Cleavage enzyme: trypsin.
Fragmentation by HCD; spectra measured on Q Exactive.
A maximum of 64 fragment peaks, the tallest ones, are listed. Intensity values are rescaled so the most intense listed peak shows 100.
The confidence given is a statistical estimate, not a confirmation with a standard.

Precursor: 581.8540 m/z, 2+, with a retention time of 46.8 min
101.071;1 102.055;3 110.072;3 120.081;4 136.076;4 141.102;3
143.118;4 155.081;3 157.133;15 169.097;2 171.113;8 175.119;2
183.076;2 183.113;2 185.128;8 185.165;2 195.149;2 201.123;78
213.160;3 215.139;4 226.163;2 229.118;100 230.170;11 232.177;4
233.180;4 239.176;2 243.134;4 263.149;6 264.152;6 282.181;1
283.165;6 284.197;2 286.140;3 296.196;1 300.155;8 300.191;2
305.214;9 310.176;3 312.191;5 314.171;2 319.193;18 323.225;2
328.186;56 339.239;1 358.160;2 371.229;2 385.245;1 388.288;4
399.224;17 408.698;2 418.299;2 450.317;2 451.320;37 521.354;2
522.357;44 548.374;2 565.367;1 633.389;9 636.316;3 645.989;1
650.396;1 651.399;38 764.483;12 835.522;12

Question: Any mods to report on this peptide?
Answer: Yes, it carries a TMTpro tag on K8.

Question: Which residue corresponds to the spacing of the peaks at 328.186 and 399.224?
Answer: A difference of 71.038 is observed; it matches alanine (A), residue mass 71.037.

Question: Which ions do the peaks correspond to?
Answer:
mz,ion
102.055,E immonium
143.118,internal VA-28
157.133,internal AI-28
171.113,internal VA
185.128,internal AI
185.165,internal LV-28
201.123,a2
213.160,internal LV
215.139,internal IE-28
229.118,b2
243.134,internal IE
284.197,internal LVA
300.191,a3
305.214,tag ion
310.176,b3-18
314.171,internal AIE
328.186,b3
371.229,a4
399.224,b4
451.320,y1
522.357,y2
633.389,y3-18
651.399,y3
764.483,y4
835.522,y5

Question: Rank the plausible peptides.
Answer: DLVAIEAK(tmtpro) - 99%

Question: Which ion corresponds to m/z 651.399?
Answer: Identity of m/z 651.399: y3 - the last 3 residues (EAK), charge 1+.

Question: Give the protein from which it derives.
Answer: Spectrin beta chain, non-erythrocytic 1 (SPTBN1, Q01082), residues 1004 to 1011.